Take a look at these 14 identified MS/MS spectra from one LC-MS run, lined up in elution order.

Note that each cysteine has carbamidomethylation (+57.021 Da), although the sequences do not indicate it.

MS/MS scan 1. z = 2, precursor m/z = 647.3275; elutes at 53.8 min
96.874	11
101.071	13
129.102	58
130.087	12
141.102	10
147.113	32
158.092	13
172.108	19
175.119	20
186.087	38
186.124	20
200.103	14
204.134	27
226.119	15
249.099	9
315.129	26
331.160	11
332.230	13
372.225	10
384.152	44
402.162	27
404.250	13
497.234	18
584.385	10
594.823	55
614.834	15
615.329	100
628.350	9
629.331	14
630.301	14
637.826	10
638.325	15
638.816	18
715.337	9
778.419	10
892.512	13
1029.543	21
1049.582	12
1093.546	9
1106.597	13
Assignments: y1 +K (147.113), y9 (1093.546), b6 (715.337), y1-H2O (129.102), y1-NH3 (130.087), precursor-CH4SO++ (615.329), precursor-H2O++ (638.325), precursor-NH3++ (638.816), immonium Q (101.071)
Candidate peptides: {"LSDRQDLM(ox)TAK": "90%"}
Elemental formula: C52H92N16O20S
Error: +0.8 ppm

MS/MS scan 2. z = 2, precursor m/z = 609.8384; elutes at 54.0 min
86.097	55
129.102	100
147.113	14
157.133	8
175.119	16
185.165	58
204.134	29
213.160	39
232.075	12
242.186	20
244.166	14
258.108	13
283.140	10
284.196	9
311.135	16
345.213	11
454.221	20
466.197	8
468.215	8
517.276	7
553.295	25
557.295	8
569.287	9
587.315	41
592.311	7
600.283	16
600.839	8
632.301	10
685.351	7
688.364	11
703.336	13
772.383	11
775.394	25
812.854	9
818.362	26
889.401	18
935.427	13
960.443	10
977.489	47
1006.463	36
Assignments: y1 +K (147.113), y2 +G (204.134), y10 (977.489), y11++ +K (553.295), b2 +LK (242.186), y1-H2O (129.102), immonium L/I (86.097)
Candidate peptides: {"LKSENSGSLVGK": "90%"}
Elemental formula: C51H91N15O19
Error: +0.6 ppm

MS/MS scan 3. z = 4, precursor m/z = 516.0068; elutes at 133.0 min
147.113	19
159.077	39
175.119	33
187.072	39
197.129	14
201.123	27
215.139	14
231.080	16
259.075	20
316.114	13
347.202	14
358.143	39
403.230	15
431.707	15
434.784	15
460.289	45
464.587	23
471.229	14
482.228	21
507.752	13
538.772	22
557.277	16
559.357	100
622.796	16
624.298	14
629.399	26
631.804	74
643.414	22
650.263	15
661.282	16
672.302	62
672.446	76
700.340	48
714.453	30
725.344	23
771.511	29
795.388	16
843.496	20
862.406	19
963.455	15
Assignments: y1 +K (147.113), y6 (624.298), y7 +T (725.344), y8 +H (862.406), y8++ (431.707), y9 +T (963.455), y9++ (482.228), y10++ +I (538.772), y12++ +GE (631.804), b2 +VT (201.123), b7 (700.340), y12-H2O++ (622.796)
Candidate peptides: {"VTHASFGVGEITHTFGSGEK": "90%"}
Elemental formula: C91H137N25O30
Error: +0.9 ppm

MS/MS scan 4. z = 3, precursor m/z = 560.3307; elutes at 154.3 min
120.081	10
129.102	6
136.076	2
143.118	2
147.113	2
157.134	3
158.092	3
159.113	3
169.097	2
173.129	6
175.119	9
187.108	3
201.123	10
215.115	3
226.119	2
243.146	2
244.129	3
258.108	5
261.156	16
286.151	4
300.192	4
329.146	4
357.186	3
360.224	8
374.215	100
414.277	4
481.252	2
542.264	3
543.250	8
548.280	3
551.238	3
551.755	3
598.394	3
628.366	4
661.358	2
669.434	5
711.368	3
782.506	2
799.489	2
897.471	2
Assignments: y1 +K (147.113), y3++ +AV (159.113), y4 +P (414.277), y6 +AL (598.394), y7 +A (669.434), y8 +L (782.506), b2 +VS (187.108), b9 (897.471), y1-H2O (129.102), y3-NH3 (300.192), b2-H2O (169.097)
Candidate peptides: {"VSPEKADAVLAALPAVK": "90%"}
Elemental formula: C76H131N19O23
Error: +2.2 ppm

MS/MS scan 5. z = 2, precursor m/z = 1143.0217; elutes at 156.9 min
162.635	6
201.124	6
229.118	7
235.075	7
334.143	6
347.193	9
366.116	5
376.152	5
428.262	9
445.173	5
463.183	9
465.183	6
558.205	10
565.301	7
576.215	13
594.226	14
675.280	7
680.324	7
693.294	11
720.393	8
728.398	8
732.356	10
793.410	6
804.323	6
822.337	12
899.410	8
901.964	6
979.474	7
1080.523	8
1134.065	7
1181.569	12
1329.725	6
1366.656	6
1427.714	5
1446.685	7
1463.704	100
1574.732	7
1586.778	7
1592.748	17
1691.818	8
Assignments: y3 +AEK (347.193), y5 +AF (565.301), y6 +D (680.324), y7 +L (793.410), y9 +GE (979.474), y10 +T (1080.523), y11 +T (1181.569), y13 +GQ (1366.656), y14 +P (1463.704), y14++ (732.356), y15 +E (1592.748), y16 +V (1691.818), b2 +EV (229.118), b3 +M(ox) (376.152), b4 +S (463.183), b5 +M (594.226), b6 +V (693.294), b7 +E (822.337), y14-NH3 (1446.685), y15-H2O (1574.732), b4-H2O (445.173), b5-H2O (576.215), b6-H2O (675.280), b7-H2O (804.323), a2 (201.124), internal-M(ox)S (235.075), internal-VM(ox)S (334.143), internal-M(ox)SM (366.116), internal-VM(ox)SM (465.183)
Candidate peptides: {"EVM(ox)SMVEPGQTTGELDAFAEK": "98%"}
Elemental formula: C96H153N23O37S2
Error: +2.2 ppm

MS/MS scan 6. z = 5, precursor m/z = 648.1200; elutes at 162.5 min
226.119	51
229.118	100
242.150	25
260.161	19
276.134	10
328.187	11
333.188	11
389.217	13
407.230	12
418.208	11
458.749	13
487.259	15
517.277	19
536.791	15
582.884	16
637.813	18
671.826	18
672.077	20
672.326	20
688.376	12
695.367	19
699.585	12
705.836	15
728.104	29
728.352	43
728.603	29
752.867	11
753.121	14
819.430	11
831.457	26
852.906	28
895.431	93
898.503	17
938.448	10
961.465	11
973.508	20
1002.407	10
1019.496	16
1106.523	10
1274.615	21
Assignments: y9 (1019.496), y10 +S (1106.523), y12 +PA (1274.615), y12++ (637.813), y15++ +ILH (819.430), y24+++ (895.431), b2 +VE (229.118), b3 +V (328.187), b4-H2O (407.230)
Candidate peptides: {"VEVPQPDGSRFEEEILHPASPGSVYHMTK": "90%"}
Elemental formula: C143H218N38O46S
Error: +0.9 ppm

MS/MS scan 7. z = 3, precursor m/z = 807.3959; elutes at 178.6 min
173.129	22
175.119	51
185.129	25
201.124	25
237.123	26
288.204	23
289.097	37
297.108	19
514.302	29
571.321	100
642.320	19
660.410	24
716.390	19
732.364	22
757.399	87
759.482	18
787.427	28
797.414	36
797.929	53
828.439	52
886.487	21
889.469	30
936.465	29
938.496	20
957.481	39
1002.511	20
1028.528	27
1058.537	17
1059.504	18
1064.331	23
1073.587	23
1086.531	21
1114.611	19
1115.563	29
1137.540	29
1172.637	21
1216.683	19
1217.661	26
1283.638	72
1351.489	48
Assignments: y1 +R (175.119), y4 +PLE (514.302), y5 +G (571.321), y6 +W (757.399), y7 +A (828.439), y8 +E (957.481), y9 +A (1028.528), y10 +S (1115.563), y12 +PA (1283.638), y12++ (642.320), y18++ (1002.511), b3 +GAC (289.097), b10 (1137.540), b14++ (732.364)
Candidate peptides: {"GACQEVIEHLPASAEAWGPLER": "99%"}
Elemental formula: C105H162N30O34S
Error: +2.8 ppm

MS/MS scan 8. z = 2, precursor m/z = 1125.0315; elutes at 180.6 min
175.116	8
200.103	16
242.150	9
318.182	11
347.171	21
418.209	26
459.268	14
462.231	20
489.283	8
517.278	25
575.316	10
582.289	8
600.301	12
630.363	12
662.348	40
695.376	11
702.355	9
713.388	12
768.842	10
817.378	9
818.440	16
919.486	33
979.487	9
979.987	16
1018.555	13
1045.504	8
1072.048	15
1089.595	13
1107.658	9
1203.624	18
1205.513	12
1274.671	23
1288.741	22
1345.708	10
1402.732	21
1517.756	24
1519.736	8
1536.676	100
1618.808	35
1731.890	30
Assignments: y1 +R (175.116), y4 +GVQ (459.268), y6 +QD (702.355), y7 +D (817.378), y9 +LD (1045.504), y10 +C (1205.513), y13 +PSF (1536.676), y13++ (768.842), b3 +AIG (242.150), b7 (600.301), b8 +L (713.388), b7-H2O (582.289), b8-H2O (695.376)
Candidate peptides: {"AIGVGDSLPSFCLDDQDGVQR": "90%"}
Elemental formula: C94H149N27O35S
Error: +2.4 ppm

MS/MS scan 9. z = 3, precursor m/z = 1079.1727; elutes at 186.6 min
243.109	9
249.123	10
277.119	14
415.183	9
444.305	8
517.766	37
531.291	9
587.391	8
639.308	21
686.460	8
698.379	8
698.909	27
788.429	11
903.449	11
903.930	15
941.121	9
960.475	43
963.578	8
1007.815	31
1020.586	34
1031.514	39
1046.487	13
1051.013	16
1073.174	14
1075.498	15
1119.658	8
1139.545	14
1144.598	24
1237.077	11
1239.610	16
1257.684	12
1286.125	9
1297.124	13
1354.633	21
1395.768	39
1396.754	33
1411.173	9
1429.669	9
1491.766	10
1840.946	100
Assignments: y3 +RLR (444.305), y9++ (517.766), y11++ +QD (639.308), y16++ (903.930), y19++ +DID (1075.498), y20++ +K (1139.545), y22++ +SL (1239.610), y23++ +D (1297.124), y24++ +D (1354.633), y25++ +L (1411.173), y27+++ +AE (1007.815), b4 (415.183), b13 (1429.669), y8-NH3 (960.475), precursor-H2O+++ (1073.174)
Candidate peptides: {"VDAELDDSLKDIDAEITDQDGTTESDRLR": "90%"}
Elemental formula: C131H215N37O58
Error: -1.5 ppm

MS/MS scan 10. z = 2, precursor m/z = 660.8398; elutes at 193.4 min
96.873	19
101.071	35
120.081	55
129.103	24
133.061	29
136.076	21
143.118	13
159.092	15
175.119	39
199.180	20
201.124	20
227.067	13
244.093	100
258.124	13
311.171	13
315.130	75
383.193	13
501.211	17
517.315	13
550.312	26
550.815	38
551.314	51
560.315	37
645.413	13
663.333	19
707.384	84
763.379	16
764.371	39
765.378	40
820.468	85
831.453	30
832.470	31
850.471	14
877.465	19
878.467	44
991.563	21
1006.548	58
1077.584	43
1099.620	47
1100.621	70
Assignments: y1 +R (175.119), y5 (560.315), y6 +F (707.384), y7 +L (820.468), y8 +W (1006.548), y9 +A (1077.584), b2 +DQ (244.093), b3 +A (315.130), b4 +W (501.211), b2-NH3 (227.067), internal-AW (258.124), immonium Q (101.071), immonium F (120.081), immonium W (159.092)
Candidate peptides: {"DQAWLFSQLGR": "99%"}
Elemental formula: C60H89N17O17
Error: +2.1 ppm

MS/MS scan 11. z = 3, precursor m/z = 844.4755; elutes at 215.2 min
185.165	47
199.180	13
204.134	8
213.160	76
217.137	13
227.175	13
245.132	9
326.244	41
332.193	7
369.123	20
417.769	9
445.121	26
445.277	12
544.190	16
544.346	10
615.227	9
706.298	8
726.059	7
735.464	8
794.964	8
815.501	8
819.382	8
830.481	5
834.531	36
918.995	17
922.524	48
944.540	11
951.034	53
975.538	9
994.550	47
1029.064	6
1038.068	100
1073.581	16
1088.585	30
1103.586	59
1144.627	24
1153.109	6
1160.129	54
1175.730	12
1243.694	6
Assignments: y6 (735.464), y7 +V (834.531), y7++ (417.769), y10 +IID (1175.730), y14++ (794.964), y15++ +A (830.481), y17++ +PS (922.524), y18++ +G (951.034), y19++ +S (994.550), y20++ +S (1038.068), y21++ +M (1103.586), y22++ +L (1160.129), b2 +IV (213.160), b3 +L (326.244), y20-H2O++ (1029.064), a2 (185.165), internal-II-CO (199.180), internal-LM-CO (217.137), internal-II (227.175), internal-LM (245.132)
Candidate peptides: {"IVLMSSGPSANIADIIDVPLPRPR": "90%"}
Elemental formula: C112H191N31O33S
Error: +4.2 ppm

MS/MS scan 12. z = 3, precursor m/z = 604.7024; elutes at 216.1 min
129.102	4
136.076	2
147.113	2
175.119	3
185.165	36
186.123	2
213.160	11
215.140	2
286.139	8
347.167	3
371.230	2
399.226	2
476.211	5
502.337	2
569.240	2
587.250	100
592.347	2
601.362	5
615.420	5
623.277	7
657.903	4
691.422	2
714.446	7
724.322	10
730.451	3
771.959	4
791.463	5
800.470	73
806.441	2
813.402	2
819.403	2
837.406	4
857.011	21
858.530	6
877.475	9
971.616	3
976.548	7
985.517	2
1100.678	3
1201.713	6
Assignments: y1 +K (147.113), y5 (502.337), y6 +L (615.420), y7 +D (730.451), y8 +K (858.530), y9 +L (971.616), y10 +E (1100.678), y11 +T (1201.713), y11++ (601.362), y12++ +L (657.903), y13++ +L (714.446), y14++ +D (771.959), y15++ +G (800.470), y16++ +L (857.011), b2 +VL (213.160), y1-H2O (129.102), y15-H2O++ (791.463), a2 (185.165), internal-GK (186.123), internal-LT (215.140), internal-LGD (286.139), internal-ELK (371.230), internal-LGDL (399.226)
Candidate peptides: {"VLGDLLTELKDLGLGKK": "99%"}
Elemental formula: C82H146N20O25
Error: +4.7 ppm

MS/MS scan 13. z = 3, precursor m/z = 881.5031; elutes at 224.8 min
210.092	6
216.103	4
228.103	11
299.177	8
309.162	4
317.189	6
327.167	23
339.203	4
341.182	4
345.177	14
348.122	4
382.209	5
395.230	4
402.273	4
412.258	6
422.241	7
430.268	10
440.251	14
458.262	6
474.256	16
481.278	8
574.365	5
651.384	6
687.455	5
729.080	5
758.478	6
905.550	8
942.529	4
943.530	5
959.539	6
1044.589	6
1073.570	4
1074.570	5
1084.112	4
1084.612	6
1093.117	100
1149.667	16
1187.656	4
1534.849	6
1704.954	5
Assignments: y4 (402.273), y8 (758.478), y9 +F (905.550), y15 (1534.849), y17 +GI (1704.954), y19++ +NV (959.539), y21++ +GI (1044.589), y22++ +P (1093.117), y23++ +L (1149.667), b4 (345.177), b5 +L (458.262), y22-H2O++ (1084.112), y22-NH3++ (1084.612), b4-H2O (327.167), b5-H2O (440.251), a5 (430.268), internal-PGIN (382.209), internal-PGINV (481.278)
Candidate peptides: {"GTSVLPGINVGIGKDDTLFALTAGVVK": "90%"}
Elemental formula: C119H200N30O37
Error: +7.0 ppm

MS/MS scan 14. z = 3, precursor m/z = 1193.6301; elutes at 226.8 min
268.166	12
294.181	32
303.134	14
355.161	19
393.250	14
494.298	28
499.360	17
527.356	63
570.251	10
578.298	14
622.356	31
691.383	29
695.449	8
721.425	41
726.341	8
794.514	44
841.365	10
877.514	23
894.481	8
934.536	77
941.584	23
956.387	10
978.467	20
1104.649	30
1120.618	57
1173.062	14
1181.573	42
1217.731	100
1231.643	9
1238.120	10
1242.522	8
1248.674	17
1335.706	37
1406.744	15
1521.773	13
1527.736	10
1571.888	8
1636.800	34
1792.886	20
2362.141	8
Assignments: y2 +FK (294.181), y3 +V (393.250), y4 +T (494.298), y5 +Q (622.356), y6 +V (721.425), y8 +GV (877.514), y9 +G (934.536), y10 +W (1120.618), y11 +Q (1248.674), y12 +S (1335.706), y13 +A (1406.744), y14 +D (1521.773), y15 +D (1636.800), y17 +GV (1792.886), y22 (2362.141), y22++ (1181.573), y23++ +L (1238.120), b5 (527.356), b7 +PA (695.449), b8 +V (794.514), b9 +F (941.584), b10 +Y (1104.649), b11 +L (1217.731), b14 +PEQ (1571.888), y11-NH3 (1231.643), y22-NH3++ (1173.062), a5 (499.360), internal-PAV (268.166), internal-PEQ (355.161), internal-PEQSQ (570.251), internal-PAVFY (578.298), internal-PAVFYL (691.383)
Candidate peptides: {"KVSVIPAVFYLPEQSQGVDDASQWGGVVQTVFK": "99%"}
Elemental formula: C165H252N40O49
Error: +6.4 ppm

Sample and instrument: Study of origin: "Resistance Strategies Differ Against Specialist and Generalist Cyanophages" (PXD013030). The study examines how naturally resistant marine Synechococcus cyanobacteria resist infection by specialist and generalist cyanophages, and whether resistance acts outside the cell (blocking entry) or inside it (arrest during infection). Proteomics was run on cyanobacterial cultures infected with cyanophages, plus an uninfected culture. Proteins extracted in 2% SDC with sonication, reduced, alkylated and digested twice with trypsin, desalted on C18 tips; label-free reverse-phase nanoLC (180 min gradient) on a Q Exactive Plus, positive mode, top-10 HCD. Sample conditions: organism: Synechococcus; treatment: cyanophage infection. Enzyme: trypsin. Fragmented by HCD.